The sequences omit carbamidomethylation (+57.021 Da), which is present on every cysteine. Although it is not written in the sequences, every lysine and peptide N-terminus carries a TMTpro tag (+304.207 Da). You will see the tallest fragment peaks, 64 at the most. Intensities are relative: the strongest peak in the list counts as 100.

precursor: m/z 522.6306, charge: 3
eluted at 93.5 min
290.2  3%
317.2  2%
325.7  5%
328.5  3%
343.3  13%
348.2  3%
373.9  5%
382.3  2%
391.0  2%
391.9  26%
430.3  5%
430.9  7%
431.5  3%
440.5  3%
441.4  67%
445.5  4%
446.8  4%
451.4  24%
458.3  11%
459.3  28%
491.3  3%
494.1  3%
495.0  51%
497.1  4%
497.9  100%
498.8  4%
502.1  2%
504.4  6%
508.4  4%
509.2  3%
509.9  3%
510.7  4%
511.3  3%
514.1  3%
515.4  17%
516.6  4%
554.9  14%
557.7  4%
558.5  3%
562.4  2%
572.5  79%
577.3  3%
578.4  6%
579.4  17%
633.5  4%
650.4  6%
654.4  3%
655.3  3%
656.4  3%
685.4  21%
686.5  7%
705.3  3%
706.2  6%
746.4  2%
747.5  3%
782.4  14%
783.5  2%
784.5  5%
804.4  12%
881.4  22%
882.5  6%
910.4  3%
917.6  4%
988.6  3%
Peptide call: YWQVLGGPVSR
Conf.: 99%
Modified residues: only the fixed ones
Theoretical neutral mass: 1564.8687 Da
Backbone bonds with an ion: 6 of 10
Protein match: Melanocyte protein PMEL (Pmel, Q60696)
Position in protein: 158-168
Organism: Mus musculus
Observed mass: 1564.870 Da
Residues whose order the peaks leave open: Y1-W2, P8-R11
Annotation: y(7)++ or y(3)-H2O 343.3; b(3)++ 391.9; b(4)++ 441.4; y(4) 458.3; b(5)++ 497.9; y(5) 515.4; y(5) 13C 516.6; b(7)++ 554.9; y(6) 572.5; b(2) 654.4; y(7) 685.4; y(7) 13C 686.5; b(3) 782.4; b(3) 13C 783.5; y(8) 784.5; b(4) 881.4; b(4) 13C 882.5

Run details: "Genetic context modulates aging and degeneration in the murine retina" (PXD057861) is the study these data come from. The sample material stems from Mus musculus. Protein cleavage by trypsin. These are CID spectra acquired on Orbitrap Eclipse. The fragment scans are low resolution (about ±0.5 m/z).